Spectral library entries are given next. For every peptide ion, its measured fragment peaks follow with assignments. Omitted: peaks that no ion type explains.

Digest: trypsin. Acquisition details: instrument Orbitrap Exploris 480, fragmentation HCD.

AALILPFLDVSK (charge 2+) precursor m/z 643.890
805.444|100 = y(7)
256.165|61 = b(3)
918.529|47 = y(8)
369.249|34 = b(4)
129.102|18 = y(1)-18
120.081|17 = imm F
1031.612|17 = y(9)
157.133|17 = int AL-28
341.254|16 = a(4)
211.143|13 = int LP
227.175|13 = int LI
143.081|11 = b(2)
199.180|10 = int LI-28
147.113|9 = y(1)
185.129|9 = int AL
572.309|9 = int PFLDV
403.226|9 = y(7)(2+)
448.240|7 = y(4)
229.117|7 = int LD
298.213|6 = int ALI
708.390|5 = y(6)
201.124|5 = int LD-28
183.149|5 = int LP-28
561.321|5 = y(5)
115.087|5 = a(2)
459.767|4 = y(8)(2+)
324.228|4 = int ILP
130.086|4 = y(1)-17
ID confidence: confident, 99%

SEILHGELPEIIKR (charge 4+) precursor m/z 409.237
397.899|100 = y(10)(3+)
189.087|99 = a(2)
175.119|80 = y(1)
378.242|68 = y(6)(2+)
596.345|58 = y(10)(2+)
416.296|56 = y(3)
755.477|53 = y(6)
473.289|52 = y(12)(3+)
110.071|50 = imm H
217.081|49 = b(2)
529.381|40 = y(4)
435.593|37 = y(11)(3+)
303.214|32 = y(2)
658.425|31 = y(5)
527.815|30 = y(9)(2+)
102.055|30 = imm E
265.195|26 = y(4)(2+)
312.154|19 = b(3)-18
ID confidence: confident, 99%

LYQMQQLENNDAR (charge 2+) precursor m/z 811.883
1218.553|100 = y(10)
1087.516|95 = y(9)
959.453|85 = y(8)
831.394|79 = y(7)
405.213|73 = b(3)
718.310|73 = y(6)
101.071|70 = imm Q
249.159|59 = a(2)
246.156|43 = y(2)
136.075|43 = imm Y
589.268|39 = y(5)
1346.611|35 = y(11)
664.803|34 = y(11)-18(2+)
277.155|33 = b(2)
1070.487|27 = y(9)-17
292.129|26 = int YQ
942.427|19 = y(8)-17
1329.583|16 = y(11)-17
388.163|16 = int QMQ
260.106|15 = int QM
175.119|13 = y(1)
536.251|13 = b(4)
475.226|12 = y(4)
1201.521|11 = y(10)-17
941.441|10 = y(8)-18
792.372|9 = b(6)
664.313|9 = b(5)
673.808|9 = y(11)(2+)
361.184|9 = y(3)
701.282|7 = y(6)-17
1069.500|7 = y(9)-18
232.111|6 = int QM-28
700.301|6 = y(6)-18
746.826|5 = y(12)-17(2+)
ID confidence: confident, 99%